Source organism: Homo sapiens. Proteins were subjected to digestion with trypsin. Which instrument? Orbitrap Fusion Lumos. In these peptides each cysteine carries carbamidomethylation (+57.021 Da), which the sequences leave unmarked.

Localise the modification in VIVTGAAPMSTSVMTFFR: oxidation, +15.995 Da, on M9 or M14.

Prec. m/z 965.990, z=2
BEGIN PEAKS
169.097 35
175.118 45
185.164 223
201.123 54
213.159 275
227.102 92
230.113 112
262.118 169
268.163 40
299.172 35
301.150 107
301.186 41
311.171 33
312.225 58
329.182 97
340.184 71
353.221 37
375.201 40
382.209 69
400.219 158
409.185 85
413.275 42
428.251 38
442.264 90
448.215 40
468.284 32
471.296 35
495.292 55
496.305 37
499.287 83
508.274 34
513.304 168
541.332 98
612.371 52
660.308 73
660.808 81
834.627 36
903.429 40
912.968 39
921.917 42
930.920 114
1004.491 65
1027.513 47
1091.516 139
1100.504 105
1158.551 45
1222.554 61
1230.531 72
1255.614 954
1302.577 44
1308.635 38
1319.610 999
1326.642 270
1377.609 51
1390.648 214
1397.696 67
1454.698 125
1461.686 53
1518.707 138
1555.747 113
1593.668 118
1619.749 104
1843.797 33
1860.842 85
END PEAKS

On the basis of y7 at 903.429, y8 at 1004.491 and y9 at 1091.516, the site that fits is M14, not M9. The modified site is M14, giving VIVTGAAPMSTSVM(+15.99)TFFR.

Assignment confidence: 99%
Ion assignments:
175.118: y1
185.164: a2
213.159: b2
230.113: int. TGA
301.150: int. TGAA
312.225: b3
329.182: int. VTGA
413.275: b4
541.332: b6
612.371: b7
660.308: y11++
660.808: y11++ M+1
903.429: y7
1004.491: y8
1027.513: y9-CH4SO
1091.516: y9
1158.551: y10-CH4SO
1222.554: y10
1255.614: y11-CH4SO
1302.577: y11-NH3
1319.610: y11
1326.642: y12-CH4SO
1390.648: y12
1454.698: y14-CH4SO
1461.686: y13
1518.707: y14
1555.747: y15-CH4SO
1619.749: y15